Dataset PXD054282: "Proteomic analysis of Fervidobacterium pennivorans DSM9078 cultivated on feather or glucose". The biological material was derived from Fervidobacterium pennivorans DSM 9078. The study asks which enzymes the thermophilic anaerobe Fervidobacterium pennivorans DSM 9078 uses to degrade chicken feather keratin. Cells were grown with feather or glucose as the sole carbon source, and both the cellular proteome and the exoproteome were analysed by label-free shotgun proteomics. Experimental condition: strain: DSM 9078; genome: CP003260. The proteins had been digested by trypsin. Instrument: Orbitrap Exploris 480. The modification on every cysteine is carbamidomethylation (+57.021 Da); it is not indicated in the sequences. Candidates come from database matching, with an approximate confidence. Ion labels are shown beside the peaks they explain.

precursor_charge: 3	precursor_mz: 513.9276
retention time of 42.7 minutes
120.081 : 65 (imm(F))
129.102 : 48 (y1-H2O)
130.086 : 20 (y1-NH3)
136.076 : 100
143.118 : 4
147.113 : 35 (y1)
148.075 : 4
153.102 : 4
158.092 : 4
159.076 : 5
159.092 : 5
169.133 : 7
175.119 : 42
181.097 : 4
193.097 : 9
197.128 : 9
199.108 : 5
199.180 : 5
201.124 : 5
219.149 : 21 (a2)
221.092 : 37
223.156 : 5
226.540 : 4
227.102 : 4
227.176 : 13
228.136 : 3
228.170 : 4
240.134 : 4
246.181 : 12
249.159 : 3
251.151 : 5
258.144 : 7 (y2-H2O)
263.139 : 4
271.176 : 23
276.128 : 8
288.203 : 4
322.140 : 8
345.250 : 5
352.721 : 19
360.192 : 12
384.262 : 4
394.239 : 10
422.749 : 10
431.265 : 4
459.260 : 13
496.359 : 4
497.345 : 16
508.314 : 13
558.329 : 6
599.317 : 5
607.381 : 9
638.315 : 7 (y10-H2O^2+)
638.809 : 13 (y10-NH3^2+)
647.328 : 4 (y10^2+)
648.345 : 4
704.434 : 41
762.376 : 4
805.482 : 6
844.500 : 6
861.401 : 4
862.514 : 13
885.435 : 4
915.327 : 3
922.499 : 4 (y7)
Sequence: FVQNEEKELFEK - probable, 90%
Precursor error: -0.5 ppm | Explained intensity: 28% | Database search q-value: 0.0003 | Protein match: Glycine--tRNA ligase beta subunit (glyS, H9UCQ5) | Taxon: Fervidobacterium pennivorans | Observed mass: 1538.761 Da
Looks chimeric with: YGTPVYVVK, charge 2, m/z 513.29; its peaks: b2 221.09, y2 246.18, b3 322.14, y3 345.25, y4 508.31, y5 607.38, y6 704.43, y7 805.48